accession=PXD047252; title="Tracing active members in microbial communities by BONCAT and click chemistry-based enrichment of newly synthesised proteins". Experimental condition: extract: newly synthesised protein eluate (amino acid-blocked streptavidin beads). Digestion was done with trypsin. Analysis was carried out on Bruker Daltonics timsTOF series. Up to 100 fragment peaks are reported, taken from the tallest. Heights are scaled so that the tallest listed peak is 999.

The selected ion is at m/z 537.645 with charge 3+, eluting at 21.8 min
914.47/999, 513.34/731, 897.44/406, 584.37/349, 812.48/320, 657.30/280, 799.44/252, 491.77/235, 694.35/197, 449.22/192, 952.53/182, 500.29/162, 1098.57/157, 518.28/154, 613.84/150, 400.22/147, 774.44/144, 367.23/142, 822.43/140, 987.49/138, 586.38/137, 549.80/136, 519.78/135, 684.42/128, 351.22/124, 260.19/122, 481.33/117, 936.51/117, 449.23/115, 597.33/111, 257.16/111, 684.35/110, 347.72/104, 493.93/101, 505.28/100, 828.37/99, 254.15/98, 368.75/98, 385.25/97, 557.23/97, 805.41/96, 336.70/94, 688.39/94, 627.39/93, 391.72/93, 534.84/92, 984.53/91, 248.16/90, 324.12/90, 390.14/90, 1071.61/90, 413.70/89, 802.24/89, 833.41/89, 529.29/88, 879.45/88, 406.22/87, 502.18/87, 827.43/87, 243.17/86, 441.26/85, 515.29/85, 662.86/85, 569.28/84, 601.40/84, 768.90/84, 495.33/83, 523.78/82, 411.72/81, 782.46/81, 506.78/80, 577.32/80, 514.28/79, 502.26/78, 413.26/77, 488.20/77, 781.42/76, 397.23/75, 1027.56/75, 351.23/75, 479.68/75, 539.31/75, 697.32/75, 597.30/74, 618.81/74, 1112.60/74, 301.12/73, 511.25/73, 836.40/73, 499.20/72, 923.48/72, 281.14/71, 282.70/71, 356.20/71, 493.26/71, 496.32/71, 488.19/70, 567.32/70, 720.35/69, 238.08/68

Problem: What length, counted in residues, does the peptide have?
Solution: The peptide is 15 residues long.

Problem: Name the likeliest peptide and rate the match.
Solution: RKITQGDDLAPGVLK
Conf.: 99%

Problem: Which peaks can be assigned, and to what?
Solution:
243.17: y2-NH3
254.15: int. PGV
260.19: y2
367.23: int. PGVL
391.72: b7-NH3++
400.22: b7++
449.22: b8-NH3++
496.32: y5-NH3
505.28: b9-H2O++
513.34: y5
514.28: b9++
549.80: b10++
584.37: y6
627.39: b5
684.42: b6
781.42: b7-H2O
799.44: b7
812.48: y8
897.44: b8-NH3
914.47: b8
984.53: y10
1027.56: b9
1098.57: b10
1112.60: y11